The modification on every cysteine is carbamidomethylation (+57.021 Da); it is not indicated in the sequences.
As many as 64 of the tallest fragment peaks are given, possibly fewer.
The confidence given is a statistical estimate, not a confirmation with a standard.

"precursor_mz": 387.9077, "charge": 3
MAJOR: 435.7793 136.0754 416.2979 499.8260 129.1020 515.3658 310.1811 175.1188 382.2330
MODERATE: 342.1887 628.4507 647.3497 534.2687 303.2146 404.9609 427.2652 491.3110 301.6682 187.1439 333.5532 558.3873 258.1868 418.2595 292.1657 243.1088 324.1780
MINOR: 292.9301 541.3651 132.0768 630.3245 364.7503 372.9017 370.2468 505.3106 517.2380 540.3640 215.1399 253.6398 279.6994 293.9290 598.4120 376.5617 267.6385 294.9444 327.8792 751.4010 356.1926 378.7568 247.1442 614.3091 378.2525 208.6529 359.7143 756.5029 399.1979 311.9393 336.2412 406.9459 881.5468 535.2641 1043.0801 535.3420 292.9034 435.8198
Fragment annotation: 175.1188 (y1) | 303.2146 (y2) | 416.2979 (y3) | 208.6529 (y3++) | 515.3658 (y4) | 258.1868 (y4++) | 628.4507 (y5) | 756.5029 (y6) | 378.7568 (y6++) | 435.7793 (y7++) | 499.8260 (y8++) | 333.5532 (y8+++) | 292.1657 (b2) | 534.2687 (b4) | 267.6385 (b4++) | 647.3497 (b5) | 324.1780 (b5++) | 370.2468 (y6-NH3++) | 427.2652 (y7-NH3++) | 491.3110 (y8-NH3++) | 517.2380 (b4-NH3) | 630.3245 (b5-NH3) | 382.2330 (p-NH3+++) | 243.1088 (int(NQ)) | 356.1926 (int(NQL)) | 136.0754 (imm(Y))
Peptide: YKNQLVLKR
How sure: almost certain
Lower-ranked matches: none
PTMs: none | Elemental formula: C53H92N16O13 | Error: -1.5 ppm | Matched intensity: 64% | Backbone bonds with an ion: 8 of 8 | Protein's organism: Schizosaccharomyces pombe | Observed mass: 1160.701 Da | Residues whose order the peaks leave open: none

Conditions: Species sampled: Schizosaccharomyces pombe. Experimental condition: strain: h- cwf28-TAP::KanMX4; genotype: Cwf28 C-terminally TAP-tagged; material: tandem affinity purification eluate from cells; treatment: bait: Cwf28-TAP; medium: YE + 5S, 32 °C; extract: tandem affinity purification, tryptic digest. Cleavage enzyme: trypsin. Spectra from LTQ Orbitrap Elite, fragmentation method HCD.